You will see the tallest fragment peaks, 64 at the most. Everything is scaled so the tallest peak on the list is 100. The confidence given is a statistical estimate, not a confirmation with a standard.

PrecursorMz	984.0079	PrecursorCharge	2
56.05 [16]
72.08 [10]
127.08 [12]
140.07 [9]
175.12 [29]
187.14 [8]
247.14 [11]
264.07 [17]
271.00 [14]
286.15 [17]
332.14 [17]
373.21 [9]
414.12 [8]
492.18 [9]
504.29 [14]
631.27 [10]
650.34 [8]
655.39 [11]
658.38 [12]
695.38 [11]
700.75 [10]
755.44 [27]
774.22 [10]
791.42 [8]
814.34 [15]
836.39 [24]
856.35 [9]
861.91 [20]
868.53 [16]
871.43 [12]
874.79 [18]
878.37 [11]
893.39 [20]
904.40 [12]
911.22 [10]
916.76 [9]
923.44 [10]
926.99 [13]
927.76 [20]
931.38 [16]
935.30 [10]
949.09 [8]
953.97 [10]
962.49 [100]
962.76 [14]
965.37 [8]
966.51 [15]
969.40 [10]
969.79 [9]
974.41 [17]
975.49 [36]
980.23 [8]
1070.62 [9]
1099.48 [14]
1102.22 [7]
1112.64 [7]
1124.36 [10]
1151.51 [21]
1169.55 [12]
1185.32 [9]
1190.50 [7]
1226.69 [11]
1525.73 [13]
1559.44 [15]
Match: NK[Carbamyl]YEYDKDIPGVVLDR (confidence 0.85) or another sequence or form (confidence 0.15)
Mods: carbamylation on K2
Chemical formula: C87H135N23O29
Calculated mass: 1965.9796 Da
Error: +11.0 ppm
Bond coverage: 9 of 15
From protein: Inorganic pyrophosphatase (ppa, I3R2F0)
Organism: Haloferax mediterranei
Peak assignments: 175.12 is y1, 658.38 is y6, 755.44 is y7, 868.53 is y8, 1226.69 is y11, 695.38 is y12²⁺, 926.99 is y15²⁺, 286.15 is b2, 856.35 is b6, 1099.48 is b8, 966.51 is y9-NH3, 975.49 is prec-NH3²⁺, 72.08 is imm(V)

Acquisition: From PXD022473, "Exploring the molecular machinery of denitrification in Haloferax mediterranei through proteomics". The sample derives from Haloferax mediterranei ATCC 33500. Enzyme used for proteolysis: trypsin. These are CID spectra.